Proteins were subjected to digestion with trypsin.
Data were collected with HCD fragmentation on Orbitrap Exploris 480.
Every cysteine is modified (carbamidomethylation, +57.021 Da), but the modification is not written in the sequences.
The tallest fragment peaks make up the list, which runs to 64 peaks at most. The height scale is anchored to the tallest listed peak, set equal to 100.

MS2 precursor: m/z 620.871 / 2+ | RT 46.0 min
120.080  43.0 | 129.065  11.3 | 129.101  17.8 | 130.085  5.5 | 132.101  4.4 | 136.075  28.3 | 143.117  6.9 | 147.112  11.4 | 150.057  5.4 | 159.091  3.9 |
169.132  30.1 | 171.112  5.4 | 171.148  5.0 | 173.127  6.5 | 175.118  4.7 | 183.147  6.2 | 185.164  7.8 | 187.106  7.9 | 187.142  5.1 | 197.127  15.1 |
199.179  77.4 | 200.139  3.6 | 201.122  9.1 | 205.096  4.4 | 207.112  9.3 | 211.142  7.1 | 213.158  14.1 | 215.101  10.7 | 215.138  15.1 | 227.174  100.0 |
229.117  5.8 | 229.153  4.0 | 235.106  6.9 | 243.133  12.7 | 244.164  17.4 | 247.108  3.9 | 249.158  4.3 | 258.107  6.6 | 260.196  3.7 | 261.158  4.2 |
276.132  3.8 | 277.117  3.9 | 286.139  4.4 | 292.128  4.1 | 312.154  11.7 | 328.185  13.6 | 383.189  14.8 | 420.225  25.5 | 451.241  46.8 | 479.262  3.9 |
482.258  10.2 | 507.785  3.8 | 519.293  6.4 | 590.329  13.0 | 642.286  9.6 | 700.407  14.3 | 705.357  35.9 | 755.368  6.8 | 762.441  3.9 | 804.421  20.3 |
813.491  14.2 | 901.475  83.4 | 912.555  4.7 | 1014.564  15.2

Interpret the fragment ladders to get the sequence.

The precursor has m/z 620.871 and charge 2+, which gives a neutral mass of 1239.727 Da.

Stepping through the y ions from the C-terminus, beginning from water plus a proton (19.018):
y1 147.112: +128.094 = K
y2 260.196: +113.084 = L/I
y3 420.225: +160.029 = C(+57.02)
y4 519.293: +99.068 = V
y5 590.329: +71.036 = A
y6 705.357: +115.028 = D
y7 804.421: +99.064 = V
y8 901.475: +97.054 = P
y9 1014.564: +113.089 = L/I
Mass difference, last y ion to MH+: 226.17 = possibly L/I + L/I

These singly charged ions give only part of the sequence: <226.17>LPVDAVCLK. Mass does not tell L from I, so L stands for either.

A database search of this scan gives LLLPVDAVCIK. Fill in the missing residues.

226.17: LL, 226.168 by calculation
Calculated mass 1239.726 Da; observed 1239.727 Da.

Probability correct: 99%
Peak annotations: {"b2": 227.174, "y8": 901.475, "a2": 199.179, "y8 2+": 451.241, "y6": 705.357, "int(PV-CO)": 169.132, "y3": 420.225, "y7": 804.421, "y1-H2O": 129.101, "y9": 1014.564, "int(PV)": 197.127, "int(PVDA)": 383.189, "y5": 590.329, "int(PVD)": 312.154, "y1": 147.112, "int(VD)": 215.101, "int(PVDAV)": 482.258, "int(PVDAVC)": 642.286, "int(VD-CO)": 187.106, "int(LP)": 211.142, "int(AV-CO)": 143.117, "y4": 519.293, "int(LP-CO)": 183.147, "y1-NH3": 130.085, "int(AV)": 171.112, "int(VDA)": 286.139, "y9 2+": 507.785, "y2": 260.196}